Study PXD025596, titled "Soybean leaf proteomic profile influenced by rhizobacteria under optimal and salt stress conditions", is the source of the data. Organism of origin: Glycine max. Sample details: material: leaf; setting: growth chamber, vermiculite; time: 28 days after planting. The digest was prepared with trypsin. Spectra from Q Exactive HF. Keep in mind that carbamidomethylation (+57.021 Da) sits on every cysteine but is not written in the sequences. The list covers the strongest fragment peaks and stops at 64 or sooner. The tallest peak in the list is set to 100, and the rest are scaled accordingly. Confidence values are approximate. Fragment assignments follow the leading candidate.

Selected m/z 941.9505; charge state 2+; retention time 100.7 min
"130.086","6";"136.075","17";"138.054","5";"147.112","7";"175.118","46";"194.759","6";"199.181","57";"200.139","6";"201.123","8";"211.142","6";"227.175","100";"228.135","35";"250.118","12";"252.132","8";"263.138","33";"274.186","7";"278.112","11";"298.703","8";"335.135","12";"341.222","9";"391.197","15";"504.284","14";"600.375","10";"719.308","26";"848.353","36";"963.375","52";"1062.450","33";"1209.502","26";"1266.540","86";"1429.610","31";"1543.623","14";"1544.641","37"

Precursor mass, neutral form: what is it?
By the relation M = (m/z − 1.00728) × 2, M is 1881.886 Da.

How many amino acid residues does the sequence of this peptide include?
Peptide length = 16 residues.

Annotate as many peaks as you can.
  175.118 y1 +R
  719.308 y6
  848.353 y7 +E
  963.375 y8 +D
  1062.450 y9 +V
  1209.502 y10 +F
  1266.540 y11 +G
  1429.610 y12 +Y
  1543.623 y13 +N
  227.175 b2 +LL
  199.181 a2
  200.139 internal-IN-CO
  228.135 internal-IN
  250.118 internal-NY-CO
  278.112 internal-NY
  335.135 internal-NYG
  391.197 internal-INY
  504.284 internal-LINY
  136.075 imm Y

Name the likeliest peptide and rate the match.
#1 LLINYGFVDENNSNDR (high, 99%)

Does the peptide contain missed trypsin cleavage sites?
It has none.